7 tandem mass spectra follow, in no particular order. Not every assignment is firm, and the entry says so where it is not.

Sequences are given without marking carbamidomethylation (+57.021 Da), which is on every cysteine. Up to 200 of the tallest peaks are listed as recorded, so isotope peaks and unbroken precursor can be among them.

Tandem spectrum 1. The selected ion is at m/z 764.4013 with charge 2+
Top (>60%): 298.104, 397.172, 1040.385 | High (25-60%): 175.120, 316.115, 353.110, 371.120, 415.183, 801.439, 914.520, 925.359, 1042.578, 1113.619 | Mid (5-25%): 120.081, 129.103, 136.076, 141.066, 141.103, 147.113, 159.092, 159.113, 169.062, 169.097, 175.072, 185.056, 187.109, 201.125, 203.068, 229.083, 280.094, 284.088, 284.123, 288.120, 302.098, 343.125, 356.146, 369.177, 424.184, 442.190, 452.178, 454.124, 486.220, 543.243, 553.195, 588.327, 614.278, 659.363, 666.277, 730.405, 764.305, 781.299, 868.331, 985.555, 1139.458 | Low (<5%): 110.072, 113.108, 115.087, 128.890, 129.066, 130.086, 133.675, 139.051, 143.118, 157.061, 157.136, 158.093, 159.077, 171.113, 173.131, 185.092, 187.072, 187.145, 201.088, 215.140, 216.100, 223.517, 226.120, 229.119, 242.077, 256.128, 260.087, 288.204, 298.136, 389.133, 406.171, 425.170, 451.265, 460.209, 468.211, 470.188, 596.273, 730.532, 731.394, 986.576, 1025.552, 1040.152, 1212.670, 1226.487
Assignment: [Formyl]-EASVAGAIAAAHYIR [85%]
Calculated monoisotopic mass: 1526.7841 Da
Cleavages seen: 13 of 14
Labelled peaks: y1 +R (175.120), y2 +I (288.204), y3 +Y (451.265), y4 +H (588.327), y5 +A (659.363), y6 +A (730.405), y7 +A (801.439), y8 +I (914.520), y9 +A (985.555), y10 +G (1042.578), y11 +A (1113.619), b2 +[Formyl]-EA (229.083), b3 +S (316.115), b4 +V (415.183), b5 +A (486.220), b6 +G (543.243), b7 +A (614.278), y1-NH3 (158.093), y10-NH3 (1025.552), b3-H2O (298.104), b4-H2O (397.172), b5-H2O (468.211), b7-H2O (596.273), a2 (201.088), a3 (288.120), internal AG (129.066), internal AS-H2O (141.066), internal VA-CO (143.118), internal AS (159.077), internal SV-CO (159.113), internal SV-H2O (169.097), internal VA (171.113), internal SV (187.109), immonium H (110.072), immonium Y (136.076)

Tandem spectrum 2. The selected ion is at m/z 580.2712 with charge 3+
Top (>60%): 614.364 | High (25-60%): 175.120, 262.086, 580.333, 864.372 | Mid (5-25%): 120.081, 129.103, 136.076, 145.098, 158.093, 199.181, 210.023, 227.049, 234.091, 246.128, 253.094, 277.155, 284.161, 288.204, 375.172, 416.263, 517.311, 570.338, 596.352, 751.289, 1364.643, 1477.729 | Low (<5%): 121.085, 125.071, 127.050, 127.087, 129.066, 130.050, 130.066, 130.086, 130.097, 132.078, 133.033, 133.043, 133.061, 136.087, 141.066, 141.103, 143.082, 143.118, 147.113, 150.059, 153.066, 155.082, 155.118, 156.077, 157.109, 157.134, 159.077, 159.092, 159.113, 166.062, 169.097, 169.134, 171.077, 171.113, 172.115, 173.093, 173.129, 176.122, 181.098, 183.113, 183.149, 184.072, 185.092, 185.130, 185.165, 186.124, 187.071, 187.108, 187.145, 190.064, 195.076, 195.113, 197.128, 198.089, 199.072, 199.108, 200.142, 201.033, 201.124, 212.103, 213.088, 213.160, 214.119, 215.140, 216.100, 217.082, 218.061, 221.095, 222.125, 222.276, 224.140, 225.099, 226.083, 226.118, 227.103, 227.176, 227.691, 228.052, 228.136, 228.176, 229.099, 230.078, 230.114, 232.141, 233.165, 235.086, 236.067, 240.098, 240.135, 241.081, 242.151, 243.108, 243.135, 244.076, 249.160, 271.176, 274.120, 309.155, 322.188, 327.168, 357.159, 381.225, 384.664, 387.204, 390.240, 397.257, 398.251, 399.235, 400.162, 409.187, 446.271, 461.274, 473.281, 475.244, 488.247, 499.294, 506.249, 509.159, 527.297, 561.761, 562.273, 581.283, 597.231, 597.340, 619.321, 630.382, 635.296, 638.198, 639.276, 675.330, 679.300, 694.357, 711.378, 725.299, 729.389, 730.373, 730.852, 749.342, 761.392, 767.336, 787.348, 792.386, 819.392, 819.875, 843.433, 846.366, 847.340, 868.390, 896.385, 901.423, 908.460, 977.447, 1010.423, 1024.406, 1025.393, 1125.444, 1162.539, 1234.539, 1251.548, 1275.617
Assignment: TCLLEQENDPTQLR + a sodium ion in place of a proton (+21.982 Da) (site open) [90%]
Labelled peaks: y1 +R (175.120), y2 +L (288.204), y3 +Q (416.263), y4 +T (517.311), y5 +P (614.364), y6 +D (729.389), y7 +N (843.433), y9²⁺ +QE[Cation:Na] (561.761), y11 +LE (1364.643), y12 +L (1477.729), b2 +TC (262.086), b3 +L (375.172), b7 (896.385), b8 +N (1010.423), b9 +D (1125.444), y1-H2O (157.109), y1-NH3 (158.093), y2-NH3 (271.176), y3-H2O (398.251), y3-NH3 (399.235), y4-H2O (499.294), y5-H2O (596.352), y5-NH3 (597.340), y6-H2O (711.378), y10-NH3 (1234.539), y12-NH3²⁺ (730.852), b2-H2O (244.076), b3-H2O (357.159), a2 (234.091), a7 (868.390), internal PT-CO (171.113), internal PT-H2O (181.098), internal DP-CO (185.092), internal PT (199.108), internal LL-CO (199.181), internal TQ-H2O (212.103), internal DP (213.088), internal LE-CO (215.140), internal LL (227.176), internal ND (230.078), internal TQ (230.114), internal QL (242.151), internal LE (243.135), internal CL-CO (246.128), internal CL (274.120), internal PTQ-H2O (309.155), internal PTQ (327.168), internal CLL (387.204), internal QE[Cation:Na]ND (509.159), immonium C(cam) (133.043), internal PT-CO iso1 (172.115), y1 iso1 (176.122)

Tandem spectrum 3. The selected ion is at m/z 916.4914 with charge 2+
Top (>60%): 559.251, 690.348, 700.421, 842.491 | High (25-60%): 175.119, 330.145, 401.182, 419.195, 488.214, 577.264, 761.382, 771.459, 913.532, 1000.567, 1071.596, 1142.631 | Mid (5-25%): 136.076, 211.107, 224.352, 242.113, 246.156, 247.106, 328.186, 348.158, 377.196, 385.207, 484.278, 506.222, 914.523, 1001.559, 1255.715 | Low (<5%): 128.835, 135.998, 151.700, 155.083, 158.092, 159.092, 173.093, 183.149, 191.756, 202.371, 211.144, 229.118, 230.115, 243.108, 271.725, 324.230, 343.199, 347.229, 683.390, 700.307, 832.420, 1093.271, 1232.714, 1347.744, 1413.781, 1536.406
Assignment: [Formyl]-FATASALAASAAAPLLMAR [90%]
Calculated monoisotopic mass: 1830.9662 Da
Cleavages seen: 15 of 18
Labelled peaks: y1 +R (175.119), y2 +A (246.156), y3 +M (377.196), y6 +PLL (700.421), y7 +A (771.459), y8 +A (842.491), y9 +A (913.532), y10 +S (1000.567), y11 +A (1071.596), y12 +A (1142.631), y13 +L (1255.715), y15 +SA (1413.781), b2 +[Formyl]-FA (247.106), b3 +T (348.158), b4 +A (419.195), b5 +S (506.222), b6 +A (577.264), b7 +L (690.348), b8 +A (761.382), b9 +A (832.420), y1-NH3 (158.092), y6-NH3 (683.390), b3-H2O (330.145), b4-H2O (401.182), b5-H2O (488.214), b6-H2O (559.251), internal AT-H2O (155.083), internal AT (173.093), internal PL-CO (183.149), internal PL (211.144), internal ASA (230.115), internal PLL (324.230), internal ASAL (343.199)

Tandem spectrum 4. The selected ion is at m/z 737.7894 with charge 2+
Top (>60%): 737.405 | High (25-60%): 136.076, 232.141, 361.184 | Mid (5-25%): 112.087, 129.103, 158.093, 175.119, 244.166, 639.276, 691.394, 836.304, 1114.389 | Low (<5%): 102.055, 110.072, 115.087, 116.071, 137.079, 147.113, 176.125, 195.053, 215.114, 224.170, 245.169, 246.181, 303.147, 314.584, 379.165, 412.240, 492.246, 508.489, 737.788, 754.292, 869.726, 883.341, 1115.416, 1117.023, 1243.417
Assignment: [Formyl]-DEYREDYDEGR [80%]
Labelled peaks: y1 +R (175.119), y2 +G (232.141), y3 +E (361.184), y5 +YD (639.276), y6 +D (754.292), y7 +E (883.341), b6 (836.304), b8 +YD (1114.389), b9 +E (1243.417), y1-NH3 (158.093), y2-NH3 (215.114), parent²⁺ (737.788), immonium E (102.055), immonium R-NH3 (112.087), immonium Y (136.076), immonium Y iso1 (137.079), y1 iso1 (176.125)

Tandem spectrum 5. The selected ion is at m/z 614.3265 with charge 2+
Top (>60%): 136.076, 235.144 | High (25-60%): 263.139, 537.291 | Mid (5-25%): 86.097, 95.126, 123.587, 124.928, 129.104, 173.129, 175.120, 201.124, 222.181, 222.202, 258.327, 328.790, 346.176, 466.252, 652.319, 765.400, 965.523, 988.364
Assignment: YVTVIDAPGHR [99%]
Calculated monoisotopic mass: 1226.6408 Da
Cleavages seen: 6 of 10
Labelled peaks: y1 +R (175.120), y4 +PGH (466.252), y5 +A (537.291), y6 +D (652.319), y7 +I (765.400), y9 +TV (965.523), b2 +YV (263.139), b3-H2O (346.176), a2 (235.144), internal VT-CO (173.129), internal VT (201.124), immonium L/I (86.097), immonium Y (136.076)

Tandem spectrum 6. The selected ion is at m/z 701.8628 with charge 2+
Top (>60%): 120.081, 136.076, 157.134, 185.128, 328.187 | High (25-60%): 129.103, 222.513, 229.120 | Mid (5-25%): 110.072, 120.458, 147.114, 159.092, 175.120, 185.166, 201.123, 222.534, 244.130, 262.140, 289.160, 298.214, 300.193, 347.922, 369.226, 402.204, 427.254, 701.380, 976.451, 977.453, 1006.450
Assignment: [Formyl]-TVVVVGTVTDDNR [35%]; ALLVDDWENVTK [30%]
More than one peptide fits the precursor and some of the fragments.
Labelled peaks for the leading candidate: y1 +R (175.120), y2 +N (289.160), y9 (976.451), b2 +[Formyl]-TV (229.120), b3 +V (328.187), b4 +V (427.254), a2 (201.123), a3 (300.193), internal VVV (298.214)

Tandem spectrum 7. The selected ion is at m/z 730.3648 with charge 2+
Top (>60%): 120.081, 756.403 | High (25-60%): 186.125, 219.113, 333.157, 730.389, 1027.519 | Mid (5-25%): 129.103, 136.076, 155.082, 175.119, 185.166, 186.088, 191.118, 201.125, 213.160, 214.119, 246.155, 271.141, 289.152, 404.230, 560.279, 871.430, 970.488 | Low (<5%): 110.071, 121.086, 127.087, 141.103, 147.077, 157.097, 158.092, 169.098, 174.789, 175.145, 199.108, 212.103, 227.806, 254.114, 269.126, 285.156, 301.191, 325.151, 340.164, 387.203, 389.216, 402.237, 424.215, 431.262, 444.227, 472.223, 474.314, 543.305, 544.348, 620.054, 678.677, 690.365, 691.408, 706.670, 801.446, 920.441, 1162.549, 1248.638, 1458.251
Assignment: FANVGVDPVGQEAR via the M+1 peak [90%]
Calculated monoisotopic mass: 1457.7263 Da
Cleavages seen: 9 of 13
Labelled peaks: y1 +R (175.119), y2 +A (246.155), y5 +GQE (560.279), y7 +PV (756.403), y8 +D (871.430), y9 +V (970.488), y10 +G (1027.519), b2 +FA (219.113), b3 +N (333.157), y1-NH3 (158.092), b5-NH3 (472.223), a2 (191.118), internal VG-CO (129.103), internal VG (157.097), internal AN (186.088), internal NV-CO (186.125), internal NV (214.119), internal NVG (271.141), internal ANV (285.156), immonium F (120.081), immonium F iso1 (121.086)

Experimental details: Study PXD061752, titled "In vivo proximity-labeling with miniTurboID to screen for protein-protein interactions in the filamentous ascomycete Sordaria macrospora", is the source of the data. This sample is of Sordaria macrospora origin. Enzyme used for proteolysis: trypsin. The data come from Q Exactive HF. Fragment m/z values are singly charged equivalents where a charge could be assigned, and as recorded otherwise.